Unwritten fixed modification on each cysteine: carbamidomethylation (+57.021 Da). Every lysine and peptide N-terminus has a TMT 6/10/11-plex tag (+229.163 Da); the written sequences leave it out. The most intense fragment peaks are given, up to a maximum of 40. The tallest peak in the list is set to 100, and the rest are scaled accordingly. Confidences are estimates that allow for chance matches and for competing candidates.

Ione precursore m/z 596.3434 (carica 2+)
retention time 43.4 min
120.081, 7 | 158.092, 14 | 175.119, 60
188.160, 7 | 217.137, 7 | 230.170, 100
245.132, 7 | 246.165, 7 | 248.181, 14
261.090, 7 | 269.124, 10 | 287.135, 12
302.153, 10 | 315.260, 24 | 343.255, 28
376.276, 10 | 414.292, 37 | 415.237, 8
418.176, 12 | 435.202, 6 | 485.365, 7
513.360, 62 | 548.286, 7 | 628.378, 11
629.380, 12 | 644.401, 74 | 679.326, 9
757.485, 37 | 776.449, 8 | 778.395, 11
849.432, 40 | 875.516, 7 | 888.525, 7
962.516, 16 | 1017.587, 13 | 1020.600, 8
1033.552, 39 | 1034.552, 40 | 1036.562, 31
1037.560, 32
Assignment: IAVMLMER
Certainty: 0.99
Modified residues: only the fixed ones
Formula: C49[13C]4H95N12[15N]O13S2
Precursor error: +0.4 ppm
Matched intensity: 68%
Cleavages seen: 7 of 7
Protein match: Disco-interacting protein 2 homolog C (Dip2c, D3ZZB0)
Protein positions: 1074-1081
Protein's organism: Rattus norvegicus
Precursor neutral mass: 1190.672 Da
Annotation: 158.092 (y1-NH3+); 175.119 (y1+); 217.137 (internal ML-CO); 230.170 (cleaved tag); 245.132 (internal ML); 261.090 (internal ME); 287.135 (y2-NH3+); 302.153 (internal AVM); 315.260 (a1+); 343.255 (b1+); 414.292 (b2+); 415.237 (internal AVML); 418.176 (y3-NH3+); 435.202 (y3+); 485.365 (a3+); 513.360 (b3+); 548.286 (y4+); 644.401 (b4+); 679.326 (y5+); 757.485 (b5+); 778.395 (y6+); 849.432 (y7+); 888.525 (b6+)

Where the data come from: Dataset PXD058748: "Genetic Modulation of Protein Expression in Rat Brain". The sample under study is from Rattus norvegicus. The sample: material: whole brain. Digested with trypsin. Acquisition: HCD on Orbitrap Fusion.